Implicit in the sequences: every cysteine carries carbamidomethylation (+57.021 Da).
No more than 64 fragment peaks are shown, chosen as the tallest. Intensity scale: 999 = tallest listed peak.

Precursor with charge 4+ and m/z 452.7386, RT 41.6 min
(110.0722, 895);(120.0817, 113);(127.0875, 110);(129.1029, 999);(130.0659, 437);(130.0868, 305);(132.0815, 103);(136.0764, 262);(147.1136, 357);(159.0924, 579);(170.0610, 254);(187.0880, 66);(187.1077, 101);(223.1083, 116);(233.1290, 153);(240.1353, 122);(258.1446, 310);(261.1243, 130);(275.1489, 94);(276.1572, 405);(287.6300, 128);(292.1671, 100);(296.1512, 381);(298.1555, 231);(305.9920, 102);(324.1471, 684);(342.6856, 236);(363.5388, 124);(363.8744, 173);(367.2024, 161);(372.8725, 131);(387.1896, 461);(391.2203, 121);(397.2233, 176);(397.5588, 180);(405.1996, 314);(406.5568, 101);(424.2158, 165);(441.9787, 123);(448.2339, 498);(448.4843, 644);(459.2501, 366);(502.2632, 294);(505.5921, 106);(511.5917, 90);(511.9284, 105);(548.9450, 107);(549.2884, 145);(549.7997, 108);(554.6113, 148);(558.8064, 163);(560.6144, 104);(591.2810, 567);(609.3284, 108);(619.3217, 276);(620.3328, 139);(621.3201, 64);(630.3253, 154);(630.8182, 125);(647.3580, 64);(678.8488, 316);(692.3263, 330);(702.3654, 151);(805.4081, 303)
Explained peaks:
m/z 147.1136: y1
m/z 276.1572: y2
m/z 405.1996: y3
m/z 591.2810: y4
m/z 692.3263: y5
m/z 805.4081: y6
m/z 630.3253: y9++
m/z 678.8488: y10++
m/z 324.1471: b2
m/z 549.2884: b4
m/z 275.1489: b4++
m/z 502.2632: b7++
m/z 558.8064: b8++
m/z 372.8725: b8+++
m/z 609.3284: b9++
m/z 406.5568: b9+++
m/z 702.3654: b10++
m/z 511.5917: b11+++
m/z 554.6113: b12+++
m/z 129.1029: y1-H2O
m/z 130.0868: y1-NH3
m/z 258.1446: y2-H2O
m/z 130.0659: y2-NH3++
m/z 387.1896: y3-H2O
m/z 287.6300: y4-NH3++
m/z 621.3201: y9-H2O++
m/z 549.7997: b8-H2O++
m/z 296.1512: a2
m/z 448.2339: parent-H2O++++
m/z 448.4843: parent-NH3++++
m/z 233.1290: int PY-CO
m/z 261.1243: int PY
m/z 292.1671: int YK
m/z 110.0722: imm. H
m/z 136.0764: imm. Y
m/z 159.0924: imm. W
m/z 511.9284: b11+++ iso1
Likeliest peptide: HWKPYYKLTWEEK
Confidence in the match: secure, 99%
Calculated monoisotopic mass: 1806.9093 Da
Precursor error: +8.8 ppm
Intensity explained: 74%
Bonds covered: 9 of 12
From protein: Protein HEXIM1 (HEXIM1, O94992)
Neutral mass: 1806.925 Da
Order taken from the database: H1-W2, Y5-K7

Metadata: Material from Homo sapiens was analysed. Protease for the digest: trypsin. Fragmented using HCD.